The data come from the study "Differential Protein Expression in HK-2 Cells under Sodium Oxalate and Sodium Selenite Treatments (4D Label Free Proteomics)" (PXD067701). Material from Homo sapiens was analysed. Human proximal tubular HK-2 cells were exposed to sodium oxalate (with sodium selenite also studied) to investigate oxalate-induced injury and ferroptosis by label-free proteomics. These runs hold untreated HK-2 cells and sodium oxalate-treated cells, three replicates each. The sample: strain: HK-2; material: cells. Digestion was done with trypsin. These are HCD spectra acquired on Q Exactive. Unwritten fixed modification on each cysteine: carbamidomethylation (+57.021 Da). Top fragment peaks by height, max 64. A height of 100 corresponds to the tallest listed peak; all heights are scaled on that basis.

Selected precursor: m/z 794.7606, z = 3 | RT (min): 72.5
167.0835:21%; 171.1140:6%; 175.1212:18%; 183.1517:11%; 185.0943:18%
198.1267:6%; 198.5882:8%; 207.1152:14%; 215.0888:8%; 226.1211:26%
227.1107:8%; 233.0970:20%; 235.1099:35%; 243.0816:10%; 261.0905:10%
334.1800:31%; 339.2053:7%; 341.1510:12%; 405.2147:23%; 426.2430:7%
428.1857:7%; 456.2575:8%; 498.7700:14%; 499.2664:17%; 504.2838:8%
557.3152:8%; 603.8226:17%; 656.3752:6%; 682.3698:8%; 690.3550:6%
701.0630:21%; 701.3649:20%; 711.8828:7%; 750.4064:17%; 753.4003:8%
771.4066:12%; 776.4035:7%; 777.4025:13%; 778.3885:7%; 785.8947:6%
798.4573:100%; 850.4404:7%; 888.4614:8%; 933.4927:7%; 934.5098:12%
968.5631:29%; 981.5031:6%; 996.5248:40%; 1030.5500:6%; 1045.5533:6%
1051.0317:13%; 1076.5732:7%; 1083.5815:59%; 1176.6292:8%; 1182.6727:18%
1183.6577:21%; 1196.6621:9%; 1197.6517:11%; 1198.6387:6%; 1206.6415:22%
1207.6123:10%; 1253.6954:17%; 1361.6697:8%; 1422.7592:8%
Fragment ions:
175.1212 → y1
603.8226 → y10 2+
682.3698 → y5
753.4003 → y6
888.4614 → y16 2+
981.5031 → y8
1051.0317 → y19 2+
1176.6292 → b12
1206.6415 → y10
Peptide: APLPPMPASQSVPQDLAHIQER
Conf.: 0.80